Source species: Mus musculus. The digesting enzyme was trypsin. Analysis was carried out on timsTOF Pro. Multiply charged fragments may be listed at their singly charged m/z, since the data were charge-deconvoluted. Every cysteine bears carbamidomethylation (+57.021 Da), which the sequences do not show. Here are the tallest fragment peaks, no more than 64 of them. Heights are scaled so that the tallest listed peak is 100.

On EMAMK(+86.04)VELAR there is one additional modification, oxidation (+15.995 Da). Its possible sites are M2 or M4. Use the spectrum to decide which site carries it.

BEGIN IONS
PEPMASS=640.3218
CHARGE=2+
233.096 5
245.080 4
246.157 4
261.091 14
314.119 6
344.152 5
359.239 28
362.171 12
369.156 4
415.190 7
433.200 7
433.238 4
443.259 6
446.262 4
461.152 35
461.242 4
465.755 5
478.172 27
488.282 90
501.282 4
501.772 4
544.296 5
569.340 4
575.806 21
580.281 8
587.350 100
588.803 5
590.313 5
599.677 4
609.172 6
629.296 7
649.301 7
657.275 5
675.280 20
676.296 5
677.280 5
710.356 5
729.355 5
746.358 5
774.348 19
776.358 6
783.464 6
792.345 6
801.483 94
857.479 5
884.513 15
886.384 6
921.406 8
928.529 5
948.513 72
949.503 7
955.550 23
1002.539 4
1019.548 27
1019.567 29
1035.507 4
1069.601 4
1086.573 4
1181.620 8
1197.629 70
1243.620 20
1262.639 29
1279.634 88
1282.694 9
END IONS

On the basis of b2 at 261.091, y7 at 948.513 and y8 at 1019.548, the site that fits is M4, not M2. With the modification at M4, the peptide reads EMAM(+15.99)K(+86.04)VELAR.

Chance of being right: 0.90
What each peak is: y5 = 587.350 | y6 = 801.483 | y4 = 488.282 | precursor = 1279.634 | y7 = 948.513 | b4-H2O = 461.152 | y3 = 359.239 | y8 = 1019.548 | y8-CH4SO = 955.550 | y9(2+) = 575.806 | b5-H2O = 675.280 | b6-H2O = 774.348 | y7-CH4SO = 884.513 | b2 = 261.091 | b7 = 921.406 | b5-CH4SO = 629.296 | b3-H2O = 314.119 | y6-H2O = 783.464 | y7-H2O(2+) = 465.755 | a2 = 233.096 | y8-NH3(2+) = 501.772 | y8-NH3 = 1002.539 | int. M(+15.99)K(+86.04)V = 461.242 | y8-H2O(2+) = 501.282 | y5-H2O = 569.340 | y2 = 246.157